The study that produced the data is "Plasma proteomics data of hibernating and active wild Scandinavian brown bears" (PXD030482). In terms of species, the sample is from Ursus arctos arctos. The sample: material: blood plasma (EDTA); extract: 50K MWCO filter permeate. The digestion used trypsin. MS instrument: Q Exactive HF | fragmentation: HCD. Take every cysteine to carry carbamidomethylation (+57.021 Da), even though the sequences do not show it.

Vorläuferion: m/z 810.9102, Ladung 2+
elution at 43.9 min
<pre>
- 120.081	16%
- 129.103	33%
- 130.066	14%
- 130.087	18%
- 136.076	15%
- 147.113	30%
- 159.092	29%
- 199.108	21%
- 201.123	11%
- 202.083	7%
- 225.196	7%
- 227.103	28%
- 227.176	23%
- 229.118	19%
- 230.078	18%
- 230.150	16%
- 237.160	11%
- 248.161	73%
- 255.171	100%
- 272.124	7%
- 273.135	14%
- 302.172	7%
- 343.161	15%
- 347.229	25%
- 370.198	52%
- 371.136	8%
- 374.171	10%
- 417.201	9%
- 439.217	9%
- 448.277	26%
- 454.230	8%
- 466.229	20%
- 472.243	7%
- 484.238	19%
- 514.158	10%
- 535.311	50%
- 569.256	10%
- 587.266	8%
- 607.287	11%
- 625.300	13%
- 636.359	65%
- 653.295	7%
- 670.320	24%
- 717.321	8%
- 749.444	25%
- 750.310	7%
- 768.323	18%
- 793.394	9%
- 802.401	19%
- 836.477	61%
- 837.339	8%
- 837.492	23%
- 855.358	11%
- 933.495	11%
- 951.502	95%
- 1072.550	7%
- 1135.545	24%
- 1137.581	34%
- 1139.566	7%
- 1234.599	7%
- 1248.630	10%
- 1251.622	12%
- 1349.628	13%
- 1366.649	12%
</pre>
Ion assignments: 129.103 is y1-H2O | 130.087 is y1-NH3 | 147.113 is y1 | 159.092 is immonium W | 201.123 is SL internal | 202.083 is DN-CO internal | 227.176 is a2 | 229.118 is LD internal | 230.078 is DN internal | 230.150 is y2-H2O | 237.160 is b2-H2O | 248.161 is y2 | 255.171 is b2 | 302.172 is SLT internal | 343.161 is LDN internal | 347.229 is y3 | 370.198 is b3 | 417.201 is DSLT internal | 448.277 is y4 | 466.229 is b4-H2O | 484.238 is b4 | 535.311 is y5 | 636.359 is y6 | 653.295 is b5-NH3 | 670.320 is b5 | 749.444 is y7 | 768.323 is b6-NH3 | 802.401 is p-NH3++ | 836.477 is y8 | 855.358 is b7-NH3 | 933.495 is y9-H2O | 951.502 is y9 | 1137.581 is y10 | 1234.599 is y11-NH3 | 1251.622 is y11 | 1349.628 is y12-NH3 | 1366.649 is y12
Suggested sequence: (+27.99)-LLDNWDSLTSTVTK
Chance of being right: 80%
Close rivals: something else (confidence 20%)
Observed mass: 1619.806 Da